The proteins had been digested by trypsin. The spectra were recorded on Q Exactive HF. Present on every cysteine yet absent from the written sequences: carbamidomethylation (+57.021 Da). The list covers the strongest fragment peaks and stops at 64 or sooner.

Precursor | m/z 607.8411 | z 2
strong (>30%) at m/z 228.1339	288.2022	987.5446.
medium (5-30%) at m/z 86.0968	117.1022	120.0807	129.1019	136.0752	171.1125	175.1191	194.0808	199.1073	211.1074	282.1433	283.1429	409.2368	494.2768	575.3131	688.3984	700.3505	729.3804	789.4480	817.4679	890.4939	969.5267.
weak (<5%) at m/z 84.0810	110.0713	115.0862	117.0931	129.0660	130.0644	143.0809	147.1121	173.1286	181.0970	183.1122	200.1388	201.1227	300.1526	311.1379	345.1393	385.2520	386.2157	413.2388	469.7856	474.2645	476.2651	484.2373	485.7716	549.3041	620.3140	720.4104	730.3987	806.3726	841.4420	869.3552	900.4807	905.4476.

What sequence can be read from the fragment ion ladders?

For precursor m/z 607.8411 and charge 2+: neutral mass 1213.668 Da.

For the y series, read from the C-terminus and start from water plus a proton (19.018):
y1 175.1191: +156.1013 = R
y2 288.2022: +113.0831 = L/I
y(n) 474.2645: +186.0623 = possibly W, or A + D, or E + G (order not shown)
y(n) 575.3131: +101.0486 = T
y(n) 688.3984: +113.0853 = L/I
y(n) 789.4480: +101.0496 = T
y(n) 890.4939: +101.0459 = T
y(n) 987.5446: +97.0507 = P
Subtract the last y ion from the whole peptide (MH+): 227.13 = possibly A + R, or L/I + N, or Q + V (order not shown)

These steps get as far as [227.13]PTTLT[186.0623]LR, leaving the gaps open. Mass does not tell L from I, so L stands for either.

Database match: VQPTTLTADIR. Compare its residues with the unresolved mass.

The gap of 227.13 is VQ, calculated 227.127.
The gap of 186.0623 is AD, calculated 186.064.
Its calculated mass is 1213.667 Da, and the precursor gives 1213.668.

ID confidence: very strong, 99%
Fragment annotation:
ion	m/z
immonium L/I	86.0968
int PT-CO	171.1125
y1	175.1191
int PT-H2O	181.0970
int PT	199.1073
a2	200.1388
b2-NH3	211.1074
b2	228.1339
int PTT-H2O	282.1433
y2	288.2022
int PTT	300.1526
int PTTL	413.2388
y4	474.2645
y9++	494.2768
y10-H2O++	549.3041
y5	575.3131
y6	688.3984
y7	789.4480
y8	890.4939
y9-H2O	969.5267
y9	987.5446